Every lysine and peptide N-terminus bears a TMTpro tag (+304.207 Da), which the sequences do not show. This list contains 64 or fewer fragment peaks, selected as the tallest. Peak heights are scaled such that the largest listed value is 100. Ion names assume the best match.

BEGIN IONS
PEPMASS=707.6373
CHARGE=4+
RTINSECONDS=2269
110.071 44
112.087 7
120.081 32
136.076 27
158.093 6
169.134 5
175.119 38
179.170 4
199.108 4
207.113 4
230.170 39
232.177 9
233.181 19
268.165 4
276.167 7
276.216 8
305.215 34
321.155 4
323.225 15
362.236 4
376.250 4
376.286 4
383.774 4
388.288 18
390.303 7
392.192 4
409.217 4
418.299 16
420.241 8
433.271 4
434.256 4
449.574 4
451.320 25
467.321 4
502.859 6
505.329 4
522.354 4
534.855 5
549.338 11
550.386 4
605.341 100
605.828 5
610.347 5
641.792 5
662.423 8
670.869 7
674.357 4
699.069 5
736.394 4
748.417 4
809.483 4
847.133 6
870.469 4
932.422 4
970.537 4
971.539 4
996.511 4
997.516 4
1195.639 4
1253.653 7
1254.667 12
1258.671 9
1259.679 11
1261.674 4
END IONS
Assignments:
mz,ion
112.087,immonium R-NH3
136.076,immonium Y
158.093,y1-NH3
175.119,y1
268.165,internal PVA
305.215,tag ion
321.155,y2-NH3
392.192,y3-NH3
409.217,y3
605.341,y5
670.869,y9++
736.394,internal DGKM
Top candidate: M(ox)KLVM(ox)EDGKMDPVAYR (favoured, 80%) / another sequence or form (outside chance, 20%)
Precursor neutral mass: 2826.520 Da

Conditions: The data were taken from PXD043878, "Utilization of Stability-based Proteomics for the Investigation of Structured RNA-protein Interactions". Taxon: Homo sapiens. The sample: strain: LNCaP; material: nuclear lysate. Proteins were cut into peptides with trypsin. Instrument: Orbitrap Exploris 480 (fragmentation by HCD).